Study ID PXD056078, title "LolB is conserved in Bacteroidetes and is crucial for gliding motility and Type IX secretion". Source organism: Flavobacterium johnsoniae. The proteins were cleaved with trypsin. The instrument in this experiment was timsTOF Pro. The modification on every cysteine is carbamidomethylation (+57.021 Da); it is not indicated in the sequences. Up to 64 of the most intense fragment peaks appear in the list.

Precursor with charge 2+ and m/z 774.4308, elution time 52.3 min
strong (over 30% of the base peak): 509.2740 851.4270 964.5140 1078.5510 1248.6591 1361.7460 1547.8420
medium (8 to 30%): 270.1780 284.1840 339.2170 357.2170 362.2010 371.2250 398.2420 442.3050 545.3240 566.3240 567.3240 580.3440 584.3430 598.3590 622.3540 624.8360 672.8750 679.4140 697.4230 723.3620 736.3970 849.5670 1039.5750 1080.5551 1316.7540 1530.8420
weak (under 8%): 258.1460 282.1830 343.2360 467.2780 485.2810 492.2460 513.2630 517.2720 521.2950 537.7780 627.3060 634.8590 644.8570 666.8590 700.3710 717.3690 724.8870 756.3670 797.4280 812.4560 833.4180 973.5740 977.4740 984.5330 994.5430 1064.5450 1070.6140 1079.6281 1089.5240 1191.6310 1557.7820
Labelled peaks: 258.1460 is internal SIG, 282.1830 is b3-H2O, 357.2170 is b4, 362.2010 is y3, 398.2420 is internal IGIN, 492.2460 is y4-NH3, 509.2740 is y4, 566.3240 is b6-H2O, 567.3240 is b6-NH3, 584.3430 is b6, 622.3540 is y5, 624.8360 is y11^2+, 679.4140 is b7-H2O, 697.4230 is b7, 724.8870 is y13^2+, 736.3970 is y6, 812.4560 is b8, 833.4180 is y7-H2O, 851.4270 is y7, 964.5140 is y8, 1039.5750 is b10, 1078.5510 is y9, 1191.6310 is y10, 1248.6591 is y11, 1361.7460 is y12, 1547.8420 is prec
Call: VSIGINIDNIFNTK (0.50); alternatively VSIGLNIDNIFNTK (0.50)
Precursor neutral mass: 1546.847 Da